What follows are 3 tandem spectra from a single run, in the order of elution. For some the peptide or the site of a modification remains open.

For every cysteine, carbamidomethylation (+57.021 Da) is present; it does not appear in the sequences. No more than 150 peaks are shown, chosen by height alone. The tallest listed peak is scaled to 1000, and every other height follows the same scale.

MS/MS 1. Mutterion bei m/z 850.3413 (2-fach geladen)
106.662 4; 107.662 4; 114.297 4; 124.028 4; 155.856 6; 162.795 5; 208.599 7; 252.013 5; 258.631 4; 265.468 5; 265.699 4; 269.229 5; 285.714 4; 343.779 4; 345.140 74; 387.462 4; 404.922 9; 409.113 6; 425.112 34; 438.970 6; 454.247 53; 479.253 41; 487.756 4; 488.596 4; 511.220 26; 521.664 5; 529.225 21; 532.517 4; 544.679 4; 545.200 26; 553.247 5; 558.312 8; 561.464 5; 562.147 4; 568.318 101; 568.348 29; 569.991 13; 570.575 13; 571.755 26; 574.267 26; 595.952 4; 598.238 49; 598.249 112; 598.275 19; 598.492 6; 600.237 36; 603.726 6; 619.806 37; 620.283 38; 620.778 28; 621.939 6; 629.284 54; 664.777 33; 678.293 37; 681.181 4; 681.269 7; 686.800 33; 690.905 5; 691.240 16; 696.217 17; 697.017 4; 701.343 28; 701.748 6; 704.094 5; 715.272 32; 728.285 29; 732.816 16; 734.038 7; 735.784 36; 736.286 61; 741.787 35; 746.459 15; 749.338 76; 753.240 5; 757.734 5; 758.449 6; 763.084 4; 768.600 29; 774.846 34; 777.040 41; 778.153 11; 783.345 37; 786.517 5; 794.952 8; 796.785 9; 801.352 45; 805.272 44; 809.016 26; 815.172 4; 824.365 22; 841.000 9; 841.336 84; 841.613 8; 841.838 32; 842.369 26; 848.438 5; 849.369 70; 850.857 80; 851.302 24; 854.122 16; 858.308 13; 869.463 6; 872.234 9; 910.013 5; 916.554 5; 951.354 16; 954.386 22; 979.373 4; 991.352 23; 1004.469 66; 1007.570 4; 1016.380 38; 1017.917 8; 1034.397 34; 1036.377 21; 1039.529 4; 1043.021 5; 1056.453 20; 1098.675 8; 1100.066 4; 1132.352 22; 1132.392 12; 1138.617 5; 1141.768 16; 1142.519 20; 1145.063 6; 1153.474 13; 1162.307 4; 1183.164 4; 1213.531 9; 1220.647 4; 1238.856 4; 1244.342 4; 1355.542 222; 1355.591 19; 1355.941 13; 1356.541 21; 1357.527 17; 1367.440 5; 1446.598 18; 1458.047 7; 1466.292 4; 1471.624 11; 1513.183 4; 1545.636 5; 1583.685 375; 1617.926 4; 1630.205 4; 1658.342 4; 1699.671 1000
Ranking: {"TQDPSS[Phospho]PGTT[Phospho]PPQAR": "very likely"}
Organism: Homo sapiens | Measured neutral mass: 1698.668 Da
Peaks accounted for: 345.140 = b(3), 409.113 = internal SS[Phospho]PG, 454.247 = y(4)-17, 511.220 = b(5)-18, 529.225 = b(5), 568.318 = y(5), 598.249 = b(6)-98, 629.284 = y(12)-98(2+), 686.800 = y(13)-98(2+), 696.217 = b(6), 735.784 = y(13)(2+), 736.286 = y(13)(2+)+i, 749.338 = y(6), 801.352 = prec-98(2+), 841.336 = prec-18(2+), 841.838 = prec-18(2+)+i, 951.354 = b(9), 1004.469 = y(9), 1034.397 = b(10)-98, 1132.352 = b(10), 1355.542 = y(12), 1356.541 = y(12)+i, 1699.671 = prec

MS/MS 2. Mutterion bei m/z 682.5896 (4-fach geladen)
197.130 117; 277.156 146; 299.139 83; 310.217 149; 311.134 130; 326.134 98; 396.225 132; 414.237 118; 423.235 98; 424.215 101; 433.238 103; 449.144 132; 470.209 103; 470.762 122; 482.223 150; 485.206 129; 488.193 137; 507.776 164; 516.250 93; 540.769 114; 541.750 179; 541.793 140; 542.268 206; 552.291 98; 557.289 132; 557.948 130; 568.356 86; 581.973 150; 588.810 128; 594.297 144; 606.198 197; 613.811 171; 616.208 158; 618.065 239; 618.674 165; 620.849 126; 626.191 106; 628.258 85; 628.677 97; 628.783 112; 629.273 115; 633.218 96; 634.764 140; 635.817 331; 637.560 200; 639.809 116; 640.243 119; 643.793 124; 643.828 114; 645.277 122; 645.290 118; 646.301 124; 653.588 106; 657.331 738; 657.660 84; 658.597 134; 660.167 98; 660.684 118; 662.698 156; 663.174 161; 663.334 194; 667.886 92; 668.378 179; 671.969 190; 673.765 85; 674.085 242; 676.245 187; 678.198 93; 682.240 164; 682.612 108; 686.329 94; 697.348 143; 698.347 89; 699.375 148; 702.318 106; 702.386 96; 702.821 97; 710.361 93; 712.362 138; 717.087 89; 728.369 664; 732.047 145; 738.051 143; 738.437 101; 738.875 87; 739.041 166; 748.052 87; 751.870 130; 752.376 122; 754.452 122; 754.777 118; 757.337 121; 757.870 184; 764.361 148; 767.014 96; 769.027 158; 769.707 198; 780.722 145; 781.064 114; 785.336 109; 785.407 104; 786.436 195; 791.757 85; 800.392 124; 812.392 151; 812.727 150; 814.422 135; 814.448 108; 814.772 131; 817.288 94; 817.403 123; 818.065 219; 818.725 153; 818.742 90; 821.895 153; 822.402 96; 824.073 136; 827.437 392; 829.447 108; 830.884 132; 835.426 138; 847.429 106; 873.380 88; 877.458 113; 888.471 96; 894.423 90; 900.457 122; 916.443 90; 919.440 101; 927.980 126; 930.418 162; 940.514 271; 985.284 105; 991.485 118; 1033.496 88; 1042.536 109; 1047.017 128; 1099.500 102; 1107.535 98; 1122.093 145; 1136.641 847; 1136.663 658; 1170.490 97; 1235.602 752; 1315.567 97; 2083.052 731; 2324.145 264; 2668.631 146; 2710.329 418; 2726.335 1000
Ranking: {"STAQQELDGKPASPT[Phospho]PVIVASHTANK": "toss-up", "STAQQELDGKPAS[Phospho]PTPVIVASHTANK": "toss-up"}
Organism: Homo sapiens | Measured neutral mass: 2726.329 Da
Peaks accounted for under the best match: 414.237 = internal LDGK, 433.238 = y(4), 470.762 = y(9)(2+), 516.250 = b(5), 552.291 = y(5)-18, 557.289 = y(16)(3+), 613.811 = b(12)(2+), 628.258 = b(6)-17, 645.290 = b(6), 657.331 = y(6), 702.386 = y(14)-98(2+), 710.361 = y(7)-18, 728.369 = y(7), 738.051 = y(21)(3+), 780.722 = y(22)(3+), 786.436 = y(16)-98(2+), 827.437 = y(8), 835.426 = y(16)(2+), 873.380 = b(8), 894.423 = b(17)(2+), 927.980 = y(18)(2+), 930.418 = b(9), 940.514 = y(9), 991.485 = b(19)-18(2+), 1136.641 = y(11), 2083.052 = y(20)

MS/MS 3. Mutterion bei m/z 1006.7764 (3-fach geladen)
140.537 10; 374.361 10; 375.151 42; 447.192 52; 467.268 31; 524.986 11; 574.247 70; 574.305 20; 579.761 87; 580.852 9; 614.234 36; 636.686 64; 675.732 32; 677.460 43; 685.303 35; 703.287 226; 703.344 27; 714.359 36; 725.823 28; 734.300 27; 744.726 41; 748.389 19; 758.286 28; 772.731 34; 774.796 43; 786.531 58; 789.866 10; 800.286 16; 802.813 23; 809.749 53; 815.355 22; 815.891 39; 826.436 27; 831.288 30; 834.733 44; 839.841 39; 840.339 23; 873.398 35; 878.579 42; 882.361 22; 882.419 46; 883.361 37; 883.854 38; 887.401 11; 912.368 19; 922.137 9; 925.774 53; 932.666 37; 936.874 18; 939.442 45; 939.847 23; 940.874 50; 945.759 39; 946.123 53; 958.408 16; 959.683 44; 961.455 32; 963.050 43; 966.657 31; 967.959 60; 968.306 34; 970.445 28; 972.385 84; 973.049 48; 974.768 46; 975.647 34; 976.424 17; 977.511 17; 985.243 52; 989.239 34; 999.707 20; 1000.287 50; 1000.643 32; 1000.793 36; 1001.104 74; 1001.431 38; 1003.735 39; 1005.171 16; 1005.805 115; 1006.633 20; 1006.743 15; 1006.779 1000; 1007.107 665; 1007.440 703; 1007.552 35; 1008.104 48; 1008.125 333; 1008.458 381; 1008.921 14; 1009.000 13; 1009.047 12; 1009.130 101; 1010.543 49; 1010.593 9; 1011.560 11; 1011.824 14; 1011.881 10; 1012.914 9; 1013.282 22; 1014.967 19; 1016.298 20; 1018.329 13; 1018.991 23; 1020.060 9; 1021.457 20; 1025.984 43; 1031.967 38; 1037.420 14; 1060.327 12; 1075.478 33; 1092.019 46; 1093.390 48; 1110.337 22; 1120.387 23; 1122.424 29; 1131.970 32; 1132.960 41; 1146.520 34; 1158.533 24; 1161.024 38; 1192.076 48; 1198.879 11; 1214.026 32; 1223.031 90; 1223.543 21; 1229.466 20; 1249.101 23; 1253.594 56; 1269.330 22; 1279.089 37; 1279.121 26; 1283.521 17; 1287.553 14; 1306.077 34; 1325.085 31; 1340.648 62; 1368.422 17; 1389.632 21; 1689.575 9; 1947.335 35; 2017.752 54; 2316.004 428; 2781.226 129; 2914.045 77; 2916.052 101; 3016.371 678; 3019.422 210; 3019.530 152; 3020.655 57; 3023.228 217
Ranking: {"TSADAQEPASPVVSPQQS[Phospho]PPTS[Phospho]PHTWR": "toss-up", "TSADAQEPASPVVSPQQS[Phospho]PPTSPHT[Phospho]WR": "long shot"}
Measured neutral mass: 3017.307 Da
Peaks accounted for under the best match: 375.151 = b(4), 574.247 = b(6), 579.761 = y(9)(2+), 703.287 = b(7), 839.841 = y(13)(2+), 840.339 = y(13)(2+)+i, 883.361 = y(14)(2+), 958.408 = b(10), 1001.104 = prec-17(3+), 1001.431 = prec-17(3+)+i, 1158.533 = y(20)(2+), 1214.026 = y(21)-18(2+), 1223.031 = y(21)(2+), 1223.543 = y(21)(2+)+i, 1253.594 = b(13), 1340.648 = b(14), 2316.004 = y(20)

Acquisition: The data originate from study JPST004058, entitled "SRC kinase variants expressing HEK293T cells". This sample is of Homo sapiens origin. The sample: strain: HEK293T; material: cell lysate; extract: TiO2 phosphopeptide enrichment. Proteins were cut into peptides with trypsin.